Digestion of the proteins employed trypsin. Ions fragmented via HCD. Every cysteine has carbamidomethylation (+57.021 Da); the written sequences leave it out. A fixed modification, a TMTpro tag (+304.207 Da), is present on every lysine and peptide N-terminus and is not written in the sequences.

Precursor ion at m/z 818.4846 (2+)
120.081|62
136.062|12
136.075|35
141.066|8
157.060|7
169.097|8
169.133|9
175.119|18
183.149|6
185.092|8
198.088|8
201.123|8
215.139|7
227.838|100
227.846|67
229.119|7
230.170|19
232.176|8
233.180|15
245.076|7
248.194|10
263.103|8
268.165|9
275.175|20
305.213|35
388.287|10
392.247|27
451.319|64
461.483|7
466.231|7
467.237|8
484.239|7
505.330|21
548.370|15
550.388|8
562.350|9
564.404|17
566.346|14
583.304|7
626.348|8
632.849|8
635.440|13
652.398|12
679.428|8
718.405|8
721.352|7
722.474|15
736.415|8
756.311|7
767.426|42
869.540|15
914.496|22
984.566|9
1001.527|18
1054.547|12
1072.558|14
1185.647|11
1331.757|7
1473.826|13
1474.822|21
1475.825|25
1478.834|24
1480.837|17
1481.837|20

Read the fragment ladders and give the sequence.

With m/z 818.4846 and charge 2+, the precursor has a neutral mass of 1634.955 Da.

y series, C-terminal residue first, counted from water plus a proton (19.018):
y1 451.319: +432.301 = K(+304.21)
y2 564.404: +113.085 = L/I
y3 635.440: +71.036 = A
y4 722.474: +87.034 = S
y5 869.540: +147.066 = F
y6 984.566: +115.026 = D
Gap from the last y ion to MH+: 651.40 = a stretch that the mass alone does not identify

b ladder from the N-terminus, baseline proton = 1.007:
b1 392.247: +391.240 = S with the terminal +304.21
b2 505.330: +113.083 = L/I
b3 652.398: +147.068 = F
b4 767.426: +115.028 = D
b5 914.496: +147.070 = F
b6 1001.527: +87.031 = S
b7 1072.558: +71.031 = A
b8 1185.647: +113.089 = L/I
Subtract the last b ion from the whole peptide (MH+, less water): 432.30 = K(+304.21)

The matched sequence, SIFDFSALK, has a theoretical mass of 1634.953 Da. Note that the steps do not separate L from I.

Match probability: 99%
Fragment ions: 451.319: y1+ +K, 564.404: y2+ +L, 635.440: y3+ +A, 722.474: y4+ +S, 869.540: y5+ +F, 984.566: y6+ +D, 392.247: b1+ +S, 505.330: b2+ +I, 652.398: b3+ +F, 767.426: b4+ +D, 914.496: b5+ +F, 1001.527: b6+ +S, 1072.558: b7+ +A, 1185.647: b8+ +L, 1054.547: b7-H2O+, 120.081: F immonium, 305.213: cleaved tag